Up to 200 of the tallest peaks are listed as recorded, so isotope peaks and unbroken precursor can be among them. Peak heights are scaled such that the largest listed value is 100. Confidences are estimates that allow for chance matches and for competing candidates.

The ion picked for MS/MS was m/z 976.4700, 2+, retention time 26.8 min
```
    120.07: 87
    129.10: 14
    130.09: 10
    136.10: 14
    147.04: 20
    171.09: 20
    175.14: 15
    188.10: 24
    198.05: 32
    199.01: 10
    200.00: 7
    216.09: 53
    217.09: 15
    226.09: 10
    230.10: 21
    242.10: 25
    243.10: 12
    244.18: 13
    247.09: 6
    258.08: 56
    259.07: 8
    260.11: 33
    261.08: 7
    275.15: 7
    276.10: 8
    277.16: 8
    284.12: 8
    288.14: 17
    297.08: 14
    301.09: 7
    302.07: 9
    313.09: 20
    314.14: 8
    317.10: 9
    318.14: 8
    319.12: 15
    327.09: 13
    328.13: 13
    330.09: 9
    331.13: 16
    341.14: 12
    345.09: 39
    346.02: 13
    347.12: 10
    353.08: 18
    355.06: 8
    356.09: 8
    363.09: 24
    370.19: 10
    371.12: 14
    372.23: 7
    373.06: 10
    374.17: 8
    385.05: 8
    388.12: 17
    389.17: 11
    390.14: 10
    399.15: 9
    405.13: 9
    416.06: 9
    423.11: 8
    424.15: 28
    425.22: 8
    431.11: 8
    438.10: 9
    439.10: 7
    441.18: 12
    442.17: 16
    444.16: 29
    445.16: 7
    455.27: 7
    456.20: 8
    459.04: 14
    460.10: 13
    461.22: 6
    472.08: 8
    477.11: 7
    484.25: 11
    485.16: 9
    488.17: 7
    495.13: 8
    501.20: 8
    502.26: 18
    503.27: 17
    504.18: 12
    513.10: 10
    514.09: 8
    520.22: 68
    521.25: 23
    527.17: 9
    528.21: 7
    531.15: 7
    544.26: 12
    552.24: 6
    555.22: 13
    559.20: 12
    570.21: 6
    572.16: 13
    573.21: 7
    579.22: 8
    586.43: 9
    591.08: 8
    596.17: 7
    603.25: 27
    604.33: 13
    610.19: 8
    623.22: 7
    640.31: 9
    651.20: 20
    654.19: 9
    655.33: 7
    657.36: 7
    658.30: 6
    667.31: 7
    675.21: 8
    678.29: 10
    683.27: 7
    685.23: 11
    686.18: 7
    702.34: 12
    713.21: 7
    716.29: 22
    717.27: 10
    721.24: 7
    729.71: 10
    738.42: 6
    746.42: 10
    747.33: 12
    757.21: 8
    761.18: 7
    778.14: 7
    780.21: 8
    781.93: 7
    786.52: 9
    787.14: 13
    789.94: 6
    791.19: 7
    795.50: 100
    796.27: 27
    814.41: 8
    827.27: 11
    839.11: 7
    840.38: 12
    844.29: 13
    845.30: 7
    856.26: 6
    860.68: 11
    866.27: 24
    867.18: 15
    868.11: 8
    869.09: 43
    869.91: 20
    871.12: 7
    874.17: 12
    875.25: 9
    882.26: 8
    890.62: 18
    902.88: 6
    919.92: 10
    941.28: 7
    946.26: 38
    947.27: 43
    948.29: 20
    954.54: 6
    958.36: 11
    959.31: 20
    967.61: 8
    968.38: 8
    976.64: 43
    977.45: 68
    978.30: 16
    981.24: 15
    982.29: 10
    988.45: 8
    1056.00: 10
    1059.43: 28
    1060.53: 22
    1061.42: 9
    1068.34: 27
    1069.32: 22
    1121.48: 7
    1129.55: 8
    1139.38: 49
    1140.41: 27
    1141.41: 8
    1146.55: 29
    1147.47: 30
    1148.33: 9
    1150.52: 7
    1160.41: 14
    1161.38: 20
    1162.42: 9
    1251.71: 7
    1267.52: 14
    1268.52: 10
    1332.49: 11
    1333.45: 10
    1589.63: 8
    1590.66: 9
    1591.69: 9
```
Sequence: NTFPC[+57.0215]WSTNQLTNQLK, secure
Chemical formula: C85H130N24O27S
Calculated monoisotopic mass: 1950.9258 Da
Precursor mass error: -0.2 ppm
Matched intensity: 28%
Backbone bonds with an ion: 13 of 15
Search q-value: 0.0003
Protein match: Cyclin-dependent kinase 1 (Cdk1, P23572)
Organism: Drosophila melanogaster
Measured neutral mass: 1950.925 Da
Order not fixed by the main ion series: N1-T2, C5-W6
Labelled peaks: immonium F = 120.07, y1 = 147.04, a2 = 188.10, b2-H2O = 198.05, b2 = 216.09, y2-H2O = 242.10, y2 = 260.11, b3-H2O = 345.09, b3 = 363.09, y3-H2O = 370.19, y3-NH3 = 371.12, y3 = 388.12, b4-H2O = 442.17, b4 = 460.10, y4-H2O = 484.25, y4 = 502.26, y5 = 603.25, y5 M+1 = 604.33, y6 = 716.29, y6 M+1 = 717.27, y13 2+ = 795.50, y7 = 844.29, y7 M+1 = 845.30, y14 2+ = 869.09, y8 = 958.36, p-H2O 2+ = 967.61, y9 = 1059.43, y9 M+1 = 1060.53, y10-NH3 = 1129.55, y10 = 1146.55, b11-NH3 or y11 = 1332.49, y13 = 1589.63, y13 M+1 = 1590.66

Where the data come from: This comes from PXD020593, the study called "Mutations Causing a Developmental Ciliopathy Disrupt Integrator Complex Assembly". Species in the dataset: Drosophila melanogaster and Homo sapiens. Sample details: strain: S2. Enzymatic digestion was performed using trypsin. Note that the instrument was Orbitrap Fusion. Low-resolution MS/MS; allow 0.5 m/z on fragment masses.